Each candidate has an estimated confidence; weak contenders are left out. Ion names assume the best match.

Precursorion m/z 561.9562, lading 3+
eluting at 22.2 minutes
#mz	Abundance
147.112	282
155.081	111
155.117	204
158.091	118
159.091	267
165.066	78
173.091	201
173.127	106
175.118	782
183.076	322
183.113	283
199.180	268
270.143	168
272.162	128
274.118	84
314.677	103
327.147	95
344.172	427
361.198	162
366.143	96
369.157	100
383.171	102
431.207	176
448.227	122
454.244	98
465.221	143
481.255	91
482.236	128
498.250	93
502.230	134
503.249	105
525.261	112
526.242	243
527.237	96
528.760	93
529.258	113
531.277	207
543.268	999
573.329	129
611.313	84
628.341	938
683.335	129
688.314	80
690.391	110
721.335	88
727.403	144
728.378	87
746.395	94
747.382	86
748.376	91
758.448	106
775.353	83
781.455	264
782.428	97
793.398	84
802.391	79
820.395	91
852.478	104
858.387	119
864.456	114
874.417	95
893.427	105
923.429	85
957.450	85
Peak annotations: 147.11 -> y1; 155.12 -> a2; 183.11 -> b2; 270.14 -> b3; 314.68 -> y7^2; 482.24 -> internal-PGGGNV; 498.25 -> b5; 528.76 -> b10^2; 529.26 -> b10^2+i; 611.31 -> y7-17; 628.34 -> y7; 683.34 -> b7; 727.40 -> y8; 802.39 -> b8-18; 820.40 -> b8; 864.46 -> y9; 957.45 -> b9
Candidate sequences:
  [+26.0157]-VGSLDNAHHVPGGGNVK, 0.85
PTMs: an acetaldehyde adduct on the N-terminus; Calculated monoisotopic mass: 1682.8489 Da; Share of listed intensity explained: 28%; Backbone bonds with an ion: 8 of 16; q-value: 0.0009; Neutral mass: 1682.847 Da; Order taken from the database: V1-G2, L4-D5, N6-A7, P11-V16

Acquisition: Origin (species): Mus musculus. Recorded for this sample: material: cerebral cortex; treatment: naive (no nerve injury); fraction: 5. Protease for the digest: trypsin. How were the spectra acquired? On Orbitrap Fusion, using HCD.